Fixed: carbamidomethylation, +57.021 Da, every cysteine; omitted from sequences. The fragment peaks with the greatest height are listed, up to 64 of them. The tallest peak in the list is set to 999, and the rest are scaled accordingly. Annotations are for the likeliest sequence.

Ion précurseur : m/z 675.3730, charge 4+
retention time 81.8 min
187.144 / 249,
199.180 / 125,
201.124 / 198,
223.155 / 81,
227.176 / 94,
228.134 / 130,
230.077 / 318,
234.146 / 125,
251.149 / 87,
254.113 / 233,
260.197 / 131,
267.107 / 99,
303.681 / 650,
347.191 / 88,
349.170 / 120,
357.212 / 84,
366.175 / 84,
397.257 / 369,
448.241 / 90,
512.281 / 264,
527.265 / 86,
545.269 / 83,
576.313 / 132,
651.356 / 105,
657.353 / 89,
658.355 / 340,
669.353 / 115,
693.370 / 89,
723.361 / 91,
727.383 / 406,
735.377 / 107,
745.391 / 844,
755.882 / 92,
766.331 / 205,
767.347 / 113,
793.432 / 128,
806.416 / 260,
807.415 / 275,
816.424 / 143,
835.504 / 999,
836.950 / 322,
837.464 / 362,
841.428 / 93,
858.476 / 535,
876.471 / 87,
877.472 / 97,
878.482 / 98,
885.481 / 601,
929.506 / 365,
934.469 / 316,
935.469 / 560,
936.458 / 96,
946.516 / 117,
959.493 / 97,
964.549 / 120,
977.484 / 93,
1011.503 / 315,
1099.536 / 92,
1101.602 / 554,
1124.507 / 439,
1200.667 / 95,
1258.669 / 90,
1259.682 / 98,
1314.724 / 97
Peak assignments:
| m/z | ion |
|---|---|
| 835.504 | y7 |
| 745.391 | b7 |
| 885.481 | y16++ |
| 1101.602 | y9 |
| 858.476 | b8 |
| 727.383 | b7-H2O |
| 397.257 | y3 |
| 929.506 | b9 |
| 837.464 | y23+++ |
| 658.355 | b6 |
| 836.950 | y15++ |
| 512.281 | y4 |
| 201.124 | int IS |
| 576.313 | int PLIDH |
| 260.197 | y2 |
| 793.432 | y14++ |
| 199.180 | int LI-CO |
| 964.549 | y8 |
| 267.107 | int HE |
| 1314.724 | y11 |
| 1200.667 | y10 |
| 227.176 | int LI |
| 657.353 | b13++ |
| 693.370 | y12++ |
| 251.149 | int HI |
| 876.471 | y16-H2O++ |
| 527.265 | b5-H2O |
| 357.212 | int IKD |
| 366.175 | int VHE |
| 545.269 | b5 |
| 223.155 | int HI-CO |
Possible sequences: {"MGIKDISIAPSSIANVHEPLIDHIK": 0.99}
Modifications: none
Elemental formula: C120H200N32O36S
Monoisotopic mass: 2697.4524 Da
Precursor error: +3.9 ppm
Bond coverage: 17 of 24
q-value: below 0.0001
Source protein: Citrate lyase alpha chain (citF, A0AAX1K3X1)
Protein positions: 90-114
Residues whose order the peaks leave open: M1-G2, I3-D5, S12-I13, P19-I21, I24-K25

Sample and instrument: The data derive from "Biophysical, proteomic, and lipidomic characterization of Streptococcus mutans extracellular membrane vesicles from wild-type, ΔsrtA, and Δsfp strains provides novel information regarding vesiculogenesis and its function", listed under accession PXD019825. The sample analysed here came from Streptococcus mutans serotype C. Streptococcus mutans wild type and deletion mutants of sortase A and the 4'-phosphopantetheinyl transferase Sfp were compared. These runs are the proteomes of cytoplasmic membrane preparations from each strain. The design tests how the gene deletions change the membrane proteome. Sample conditions: material: cytoplasmic membrane; medium: Terleckyj defined medium; genotype: wild type. The enzyme used for digestion was trypsin. Instrument for these spectra: Q Exactive HF.